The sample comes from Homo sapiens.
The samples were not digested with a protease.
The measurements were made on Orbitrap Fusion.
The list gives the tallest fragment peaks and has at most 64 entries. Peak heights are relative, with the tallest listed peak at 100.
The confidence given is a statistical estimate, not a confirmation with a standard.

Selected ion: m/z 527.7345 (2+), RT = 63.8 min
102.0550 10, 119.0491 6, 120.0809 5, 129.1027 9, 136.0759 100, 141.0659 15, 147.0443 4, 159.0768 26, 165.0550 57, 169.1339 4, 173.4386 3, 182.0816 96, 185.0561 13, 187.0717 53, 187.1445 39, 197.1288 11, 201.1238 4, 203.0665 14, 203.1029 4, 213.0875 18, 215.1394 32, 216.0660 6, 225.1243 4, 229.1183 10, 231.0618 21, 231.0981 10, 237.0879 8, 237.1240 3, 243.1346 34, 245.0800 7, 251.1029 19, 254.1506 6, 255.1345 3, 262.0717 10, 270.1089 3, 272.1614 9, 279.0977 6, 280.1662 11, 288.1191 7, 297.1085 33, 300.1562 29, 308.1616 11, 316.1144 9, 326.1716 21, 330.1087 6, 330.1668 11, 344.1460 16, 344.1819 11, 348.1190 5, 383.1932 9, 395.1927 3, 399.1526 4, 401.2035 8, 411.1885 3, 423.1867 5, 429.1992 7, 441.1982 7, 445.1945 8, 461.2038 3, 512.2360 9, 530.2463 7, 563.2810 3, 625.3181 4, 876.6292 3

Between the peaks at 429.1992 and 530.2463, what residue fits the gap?
The gap amounts to 101.0471; the matching residue is threonine (T) at residue mass 101.0477.

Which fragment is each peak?
182.0816 is y1 +Y; 297.1085 is y2 +D; 187.0717 is b2 +GE; 300.1562 is b3 +I; 429.1992 is b4 +E; 530.2463 is b5 +T; 279.0977 is y2-H2O; 411.1885 is b4-H2O; 512.2360 is b5-H2O; 625.3181 is b6-H2O; 159.0768 is a2; 272.1614 is a3; 401.2035 is a4; 187.1445 is int TL-CO; 197.1288 is int TL-H2O; 201.1238 is int LD-CO; 203.0665 is int DD-CO; 203.1029 is int ET-CO; 213.0875 is int ET-H2O; 215.1394 is int TL; 225.1243 is int EI-H2O; 229.1183 is int LD; 231.0618 is int DD; 231.0981 is int ET; 243.1346 is int EI; 326.1716 is int IET-H2O; 330.1668 is int TLD; 344.1460 is int LDD; 344.1819 is int IET; 445.1945 is int TLDD; 102.0550 is imm E; 136.0759 is imm Y

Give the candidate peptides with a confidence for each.
  GEIETLDDY	confident

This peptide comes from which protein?
GRB10-interacting GYF protein 2 (GIGYF2, Q6Y7W6), residues 1291 to 1299.

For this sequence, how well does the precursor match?
A theoretical m/z of 527.7324 puts the error at +4.0 ppm.

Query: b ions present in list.
b2, b3, b4 and b5.